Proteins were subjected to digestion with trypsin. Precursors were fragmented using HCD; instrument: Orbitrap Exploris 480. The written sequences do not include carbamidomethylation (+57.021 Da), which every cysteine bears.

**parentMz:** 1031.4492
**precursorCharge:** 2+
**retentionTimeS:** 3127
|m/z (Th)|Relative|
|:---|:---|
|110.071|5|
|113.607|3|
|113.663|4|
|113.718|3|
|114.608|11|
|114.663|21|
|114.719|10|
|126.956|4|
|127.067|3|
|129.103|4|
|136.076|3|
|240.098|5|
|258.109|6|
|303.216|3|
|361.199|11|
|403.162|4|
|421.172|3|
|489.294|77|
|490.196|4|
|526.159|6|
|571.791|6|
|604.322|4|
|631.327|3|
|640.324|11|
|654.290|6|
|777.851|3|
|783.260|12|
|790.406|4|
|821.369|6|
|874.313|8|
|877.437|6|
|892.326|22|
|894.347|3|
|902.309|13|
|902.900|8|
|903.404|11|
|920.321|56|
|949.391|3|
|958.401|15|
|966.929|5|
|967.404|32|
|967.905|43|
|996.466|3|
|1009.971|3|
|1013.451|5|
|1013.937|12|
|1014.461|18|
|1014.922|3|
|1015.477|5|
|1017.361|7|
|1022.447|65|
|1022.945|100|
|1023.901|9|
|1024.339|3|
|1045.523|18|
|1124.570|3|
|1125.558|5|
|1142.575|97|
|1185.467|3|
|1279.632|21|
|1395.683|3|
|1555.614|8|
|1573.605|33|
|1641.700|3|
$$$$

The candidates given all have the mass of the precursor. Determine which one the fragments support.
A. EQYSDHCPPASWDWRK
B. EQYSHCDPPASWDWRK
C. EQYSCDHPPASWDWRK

C (EQYSCDHPPASWDWRK).

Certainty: firm, 99%
Fragment ions: prec-NH3++ = 1022.945 | y9 = 1142.575 | y3 = 489.294 | prec-H2O++ = 1022.447 | b7 = 920.321 | b13 = 1573.605 | a7 = 892.326 | y10 = 1279.632 | y8 = 1045.523 | b15++ = 958.401 | b7-H2O = 902.309 | b6 = 783.260 | y14++ 13C = 903.404 | y10++ = 640.324 | y14++ = 902.900 | b13-H2O = 1555.614 | b8 = 1017.361 | y9++ = 571.791 | y6 = 877.437 | b2 = 258.109 | internal PPASWD = 654.290 | internal YSCD = 526.159 | y13++ = 821.369 | y9-NH3 = 1125.558 | imm H = 110.071 | y15++ = 966.929 | b2-H2O = 240.098 | b3-H2O = 403.162 | b4-H2O = 490.196 | y5 = 790.406 | y1-H2O = 129.103 | y4 = 604.322 | b10 = 1185.467 | y9-H2O = 1124.570 | y12++ = 777.851 | imm Y = 136.076 | b15-H2O++ = 949.391 | y2 = 303.216 | y13 = 1641.700 | y10-H2O++ = 631.327 | b3 = 421.172